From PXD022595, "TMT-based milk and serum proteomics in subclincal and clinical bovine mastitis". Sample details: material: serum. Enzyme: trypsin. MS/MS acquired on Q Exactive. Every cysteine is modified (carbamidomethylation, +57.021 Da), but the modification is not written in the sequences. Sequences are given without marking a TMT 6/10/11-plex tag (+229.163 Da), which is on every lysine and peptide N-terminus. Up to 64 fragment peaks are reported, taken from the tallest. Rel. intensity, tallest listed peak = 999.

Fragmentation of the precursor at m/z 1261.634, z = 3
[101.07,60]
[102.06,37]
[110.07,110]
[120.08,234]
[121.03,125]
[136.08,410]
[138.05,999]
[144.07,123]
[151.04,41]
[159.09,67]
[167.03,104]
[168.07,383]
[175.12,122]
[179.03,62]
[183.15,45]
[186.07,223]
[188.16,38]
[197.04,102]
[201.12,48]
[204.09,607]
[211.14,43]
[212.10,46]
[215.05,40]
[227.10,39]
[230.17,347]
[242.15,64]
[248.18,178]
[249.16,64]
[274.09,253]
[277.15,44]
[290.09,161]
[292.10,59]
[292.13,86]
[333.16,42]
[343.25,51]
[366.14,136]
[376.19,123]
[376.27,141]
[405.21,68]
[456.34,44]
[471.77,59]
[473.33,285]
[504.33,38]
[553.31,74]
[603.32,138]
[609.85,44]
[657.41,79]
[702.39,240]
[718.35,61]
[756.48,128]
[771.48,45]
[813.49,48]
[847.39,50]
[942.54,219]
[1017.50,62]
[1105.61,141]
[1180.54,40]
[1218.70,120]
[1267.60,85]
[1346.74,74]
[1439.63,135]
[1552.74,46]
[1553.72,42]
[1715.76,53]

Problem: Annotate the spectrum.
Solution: y1 +R at 175.12; y3 +SN at 376.19; y5 +QV at 603.32; y6 +D at 718.35; y7 +E at 847.39; y9 +GL at 1017.50; y10 +Y at 1180.54; y11 +S at 1267.60; y13 +GD at 1439.63; y14 +L at 1552.74; y15 +Y at 1715.76; b1 +I at 343.25; b2 +I at 456.34; b4 +SN at 657.41; b5 +V at 756.48; b6 +G at 813.49; b7 +E at 942.54; b8 +Y at 1105.61; b9 +L at 1218.70; b10 +Q at 1346.74; int(QGF) at 333.16; int(YLQ) at 405.21; imm Q at 101.07; imm E at 102.06; imm F at 120.08; imm Y at 136.08; intact tag at 230.17

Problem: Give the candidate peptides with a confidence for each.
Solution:
- IISNVGEYLQGFLYQIYLGDSYGLEDQVSNR (90%)

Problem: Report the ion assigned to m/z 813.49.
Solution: m/z 813.49 is labelled b6, which refers to the first 6 residues (IISNVG), charge 1+.

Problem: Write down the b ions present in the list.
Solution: b1, b2, b4, b5, b6, b7, b8, b9 and b10.